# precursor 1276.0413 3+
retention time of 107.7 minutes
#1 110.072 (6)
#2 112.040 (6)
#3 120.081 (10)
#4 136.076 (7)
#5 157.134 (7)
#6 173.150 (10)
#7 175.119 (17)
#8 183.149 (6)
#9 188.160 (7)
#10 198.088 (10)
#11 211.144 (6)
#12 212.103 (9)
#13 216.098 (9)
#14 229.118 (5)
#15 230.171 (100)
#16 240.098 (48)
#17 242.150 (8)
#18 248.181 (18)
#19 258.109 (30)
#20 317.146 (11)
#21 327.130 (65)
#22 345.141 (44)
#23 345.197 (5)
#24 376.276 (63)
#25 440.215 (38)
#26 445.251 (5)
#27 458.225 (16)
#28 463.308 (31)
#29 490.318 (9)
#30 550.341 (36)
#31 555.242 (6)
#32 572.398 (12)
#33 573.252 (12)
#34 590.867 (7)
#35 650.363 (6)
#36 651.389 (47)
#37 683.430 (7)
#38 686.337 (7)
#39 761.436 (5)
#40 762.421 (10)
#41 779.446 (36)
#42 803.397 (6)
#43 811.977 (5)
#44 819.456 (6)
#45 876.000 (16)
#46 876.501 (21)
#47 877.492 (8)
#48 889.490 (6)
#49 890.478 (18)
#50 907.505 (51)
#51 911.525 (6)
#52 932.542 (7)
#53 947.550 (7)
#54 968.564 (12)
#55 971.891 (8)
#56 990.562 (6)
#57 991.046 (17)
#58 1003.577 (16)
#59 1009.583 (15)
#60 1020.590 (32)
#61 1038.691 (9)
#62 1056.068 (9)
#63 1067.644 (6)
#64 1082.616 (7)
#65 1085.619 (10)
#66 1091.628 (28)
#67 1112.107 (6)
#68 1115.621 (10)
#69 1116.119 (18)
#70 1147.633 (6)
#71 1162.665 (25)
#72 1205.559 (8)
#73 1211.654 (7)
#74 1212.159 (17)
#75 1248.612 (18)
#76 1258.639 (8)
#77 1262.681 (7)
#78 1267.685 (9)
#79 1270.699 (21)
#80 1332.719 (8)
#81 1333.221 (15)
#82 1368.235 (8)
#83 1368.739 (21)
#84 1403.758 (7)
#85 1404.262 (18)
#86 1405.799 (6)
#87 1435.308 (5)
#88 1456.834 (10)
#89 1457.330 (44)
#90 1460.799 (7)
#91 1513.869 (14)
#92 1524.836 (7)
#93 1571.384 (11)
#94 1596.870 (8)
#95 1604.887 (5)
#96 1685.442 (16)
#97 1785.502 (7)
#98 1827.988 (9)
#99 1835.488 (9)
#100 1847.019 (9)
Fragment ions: 376.276 -> y1, 463.308 -> y2, 550.341 -> y3, 651.389 -> y4, 779.446 -> y5, 907.505 -> y6, 1020.590 -> y7, 1091.628 -> y8, 1162.665 -> y9, 1115.621 -> y18++, 1456.834 -> y22++, 258.109 -> b2, 345.141 -> b3, 458.225 -> b4, 573.252 -> b5, 686.337 -> b6, 1596.870 -> b12, 991.046 -> b15++, 1112.107 -> b17++, 1147.633 -> b18++, 1211.654 -> b19++, 1332.719 -> b21++, 1368.235 -> b22++, 1403.758 -> b23++, 761.436 -> y5-H2O, 762.421 -> y5-NH3, 889.490 -> y6-H2O, 890.478 -> y6-NH3, 445.251 -> y6-H2O++, 1827.988 -> y15-H2O, 240.098 -> b2-H2O, 327.130 -> b3-H2O, 440.215 -> b4-H2O, 555.242 -> b5-H2O, 317.146 -> a3, 183.149 -> int. IP-CO, 198.088 -> int. QS-H2O, 211.144 -> int. IP, 216.098 -> int. QS, 229.118 -> int. ID, 242.150 -> int. IQ, 683.430 -> int. DIPK(tmt), 230.171 -> cleaved tag, 1116.119 -> y18++ isotope, 1212.159 -> b19++ isotope, 1333.221 -> b21++ isotope, 1368.739 -> b22++ isotope, 1404.262 -> b23++ isotope
Candidate peptides: {"(ac)-SQSIDLDIPK(tmt)LDRIDELAQELAAIQQTSSK(tmt)": "99%"}
Mods: acetylation on the N-terminus, a TMT 6/10/11-plex tag on K10 and a TMT 6/10/11-plex tag on K30 | Calculated mass: 3825.0777 Da | Error: +6.4 ppm | Explained intensity: 66% | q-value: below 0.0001 | From protein: DNA recombination-mediator protein A (Synpcc7942_0864, Q31PX5) | Protein's organism: Synechococcus elongatus

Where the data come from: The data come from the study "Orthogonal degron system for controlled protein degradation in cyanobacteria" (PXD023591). Sample organism: Synechococcus elongatus PCC 7942 = FACHB-805. Recorded for this sample: strain: PCC 7942; method: TMT labelling, nanoLC-MS/MS Q Exactive HF-X, HCD DDA; mixed conditions: uninduced, 2 h induced, 4 h induced degron system (3 replicates each). The digestion used trypsin.